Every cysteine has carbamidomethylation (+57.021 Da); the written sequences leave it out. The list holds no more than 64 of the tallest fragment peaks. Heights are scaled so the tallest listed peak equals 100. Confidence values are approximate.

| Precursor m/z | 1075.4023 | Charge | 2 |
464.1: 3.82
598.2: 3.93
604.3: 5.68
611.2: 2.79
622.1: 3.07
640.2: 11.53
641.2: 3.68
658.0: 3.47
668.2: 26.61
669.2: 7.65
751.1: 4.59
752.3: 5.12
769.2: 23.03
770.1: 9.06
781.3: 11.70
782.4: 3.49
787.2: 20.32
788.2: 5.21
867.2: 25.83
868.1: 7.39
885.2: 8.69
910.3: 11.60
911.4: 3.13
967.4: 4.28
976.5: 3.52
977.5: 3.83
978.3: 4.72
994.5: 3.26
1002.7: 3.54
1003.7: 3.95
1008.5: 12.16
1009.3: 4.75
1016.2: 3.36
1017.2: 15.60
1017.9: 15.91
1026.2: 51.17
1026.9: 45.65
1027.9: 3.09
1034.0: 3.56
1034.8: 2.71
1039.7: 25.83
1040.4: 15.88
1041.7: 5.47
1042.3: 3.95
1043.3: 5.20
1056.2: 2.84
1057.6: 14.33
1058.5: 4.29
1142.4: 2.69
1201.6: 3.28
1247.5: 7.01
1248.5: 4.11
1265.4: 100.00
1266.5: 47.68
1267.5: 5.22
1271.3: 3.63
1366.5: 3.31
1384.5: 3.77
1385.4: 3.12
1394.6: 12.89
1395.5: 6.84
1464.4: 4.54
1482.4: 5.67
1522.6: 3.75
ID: ESES(ph)DQEPEEEIGM(ox)TSEK
How sure: 70%
Close rivals: ES(ph)ESDQEPEEEIGM(ox)TSEK, 25%
Source protein: Ankyrin-2 (Ank2, Q8C8R3)
Location: 1425-1442
Species: Mus musculus
Precursor neutral mass: 2148.790 Da
Fragment annotation, taking the likeliest candidate: 464.1 is y4, 611.2 is y5, 668.2 is y6, 669.2 is y6 M+1, 781.3 is y7, 782.4 is y7 M+1, 787.2 is b7-H3PO4, 788.2 is b7-H3PO4 M+1, 867.2 is b7-H2O, 885.2 is b7, 910.3 is y8, 911.4 is y8 M+1, 967.4 is y16++, 1026.2 is parent-H3PO4++, 1142.4 is b10-H3PO4, 1247.5 is y11-H2O, 1265.4 is y11, 1266.5 is y11 M+1, 1271.3 is b11-H3PO4, 1384.5 is b12-H3PO4, 1385.4 is b12-H3PO4 M+1, 1394.6 is y12, 1395.5 is y12 M+1, 1464.4 is b12-H2O, 1482.4 is b12, 1522.6 is y13

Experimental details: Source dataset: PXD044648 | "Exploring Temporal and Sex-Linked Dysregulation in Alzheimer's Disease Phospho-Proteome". Derived from Mus musculus. Recorded for this sample: material: hippocampus; time: 9 months of age; extract: TiO2-enriched phosphopeptides. Enzyme: trypsin. Precursors were fragmented using CID; instrument: LTQ Orbitrap Elite. Low-resolution MS/MS; allow 0.5 m/z on fragment masses.